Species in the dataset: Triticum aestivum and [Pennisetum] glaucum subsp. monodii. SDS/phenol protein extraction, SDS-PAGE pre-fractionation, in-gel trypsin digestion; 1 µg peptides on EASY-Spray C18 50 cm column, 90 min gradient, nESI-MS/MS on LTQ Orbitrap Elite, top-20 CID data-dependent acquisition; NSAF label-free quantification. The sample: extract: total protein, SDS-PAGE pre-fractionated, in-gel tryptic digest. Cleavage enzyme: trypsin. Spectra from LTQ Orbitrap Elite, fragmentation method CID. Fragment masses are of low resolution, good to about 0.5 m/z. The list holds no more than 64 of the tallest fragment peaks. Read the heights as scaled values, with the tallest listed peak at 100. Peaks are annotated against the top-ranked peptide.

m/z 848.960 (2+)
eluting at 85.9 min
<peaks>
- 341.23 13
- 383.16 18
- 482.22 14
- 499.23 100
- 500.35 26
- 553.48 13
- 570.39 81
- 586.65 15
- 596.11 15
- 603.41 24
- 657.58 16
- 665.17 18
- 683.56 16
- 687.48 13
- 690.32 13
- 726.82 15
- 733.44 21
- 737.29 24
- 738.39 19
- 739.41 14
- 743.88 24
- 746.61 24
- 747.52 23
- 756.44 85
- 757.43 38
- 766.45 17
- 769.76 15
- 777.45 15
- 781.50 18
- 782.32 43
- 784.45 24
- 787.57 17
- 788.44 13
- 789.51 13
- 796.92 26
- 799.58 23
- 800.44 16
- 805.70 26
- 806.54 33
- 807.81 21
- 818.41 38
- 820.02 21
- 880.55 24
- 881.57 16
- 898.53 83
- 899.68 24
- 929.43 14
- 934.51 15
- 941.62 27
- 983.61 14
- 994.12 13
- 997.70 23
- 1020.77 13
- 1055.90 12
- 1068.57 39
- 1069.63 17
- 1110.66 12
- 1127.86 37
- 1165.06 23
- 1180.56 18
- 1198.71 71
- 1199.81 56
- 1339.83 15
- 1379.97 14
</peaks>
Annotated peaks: y4 or b5-NH3 499.23, y5 570.39, y6 756.44, y6 isotope 757.43, b8-H2O 781.50, b8 799.58, y8 898.53, y8 isotope 899.68, b10 941.62, y9 997.70, y10 1068.57, y10 isotope 1069.63, b11-NH3 1110.66, b11 1127.86, b12-H2O 1180.56, b12 1198.71, b12 isotope 1199.81
Peptide: TADK[Carbamyl]GLAVAAWAPQVR
Est. probability: 30%
Lower-ranked matches: [Carbamyl]-TADKGLAVAAWAPQVR (confidence 10%)
Localization is not certain.